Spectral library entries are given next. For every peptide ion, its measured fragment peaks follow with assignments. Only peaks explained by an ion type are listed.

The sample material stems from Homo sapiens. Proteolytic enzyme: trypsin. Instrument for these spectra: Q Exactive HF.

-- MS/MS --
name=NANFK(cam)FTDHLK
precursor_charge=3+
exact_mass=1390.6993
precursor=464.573
110.071 | 608 Imm-H / 120.081 | 884 Imm-F / 129.102 | 999 y1-H2O / 130.086 | 456 y1-NH3 / 147.113 | 634 y1 / 158.092 | 543 a2 / 169.061 | 332 b2-NH3 / 186.087 | 302 b2 /
251.150 | 140 internal HL / 260.197 | 245 y2 / 397.255 | 361 y3 / 473.261 | 80 y7++ / 501.210 | 75 internal FTDH / 512.286 | 140 y4 / 546.794 | 167 y8++ / 603.816 | 122 y9++ /
613.331 | 355 y5 / 639.332 | 98 y10++ / 760.399 | 483 y6 / 945.507 | 104 y7
Confidence: 0.90